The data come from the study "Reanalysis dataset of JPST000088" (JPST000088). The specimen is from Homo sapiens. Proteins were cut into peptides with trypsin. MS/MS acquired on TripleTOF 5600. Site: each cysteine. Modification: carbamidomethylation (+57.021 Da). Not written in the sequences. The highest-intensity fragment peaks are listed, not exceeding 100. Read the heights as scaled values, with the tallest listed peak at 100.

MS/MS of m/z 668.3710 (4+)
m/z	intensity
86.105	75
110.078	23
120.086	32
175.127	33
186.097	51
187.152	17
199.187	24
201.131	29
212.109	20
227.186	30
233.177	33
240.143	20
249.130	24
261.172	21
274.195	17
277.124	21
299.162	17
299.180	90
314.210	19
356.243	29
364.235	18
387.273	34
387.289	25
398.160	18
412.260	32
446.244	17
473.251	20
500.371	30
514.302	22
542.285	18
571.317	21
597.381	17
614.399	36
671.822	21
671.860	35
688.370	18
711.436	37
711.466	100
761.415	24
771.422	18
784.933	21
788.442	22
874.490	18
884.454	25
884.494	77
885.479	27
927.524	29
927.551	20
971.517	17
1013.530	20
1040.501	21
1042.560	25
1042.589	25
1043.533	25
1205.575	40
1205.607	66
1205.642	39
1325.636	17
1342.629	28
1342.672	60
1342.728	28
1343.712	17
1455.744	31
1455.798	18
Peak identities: {"internal ISL": 314.210, "internal IIH": 364.235, "y3": 387.273, "b4": 412.260, "y5-NH3": 597.381, "y5": 614.399, "b6": 688.370, "y13^2": 784.933, "b8-H2O": 884.494, "b8-NH3": 885.479, "y8": 927.524, "b9-H2O": 971.517, "y9": 1042.560, "y10": 1205.607, "y11-NH3": 1325.636, "y11": 1342.672, "y12": 1455.744}
Putative peptide: NAILFETISLIIHYDSEPNLLVR
Estimated confidence: 90%
Other candidates: nothing close
Modified residues: none | Chemical formula: C123H196N30O36 | Calculated mass: 2669.4429 Da | Error: +4.5 ppm | Share of listed intensity explained: 29% | Bonds covered: 10 of 22 | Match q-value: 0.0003 | From protein: AP-2 complex subunit alpha-1 (AP2A1, O95782) | Protein positions: 307-329 | Precursor neutral mass: 2669.455 Da | Residues whose order the peaks leave open: N1-L4, F5-E6, T7-L10, S16-P18, N19-L20, L21-R23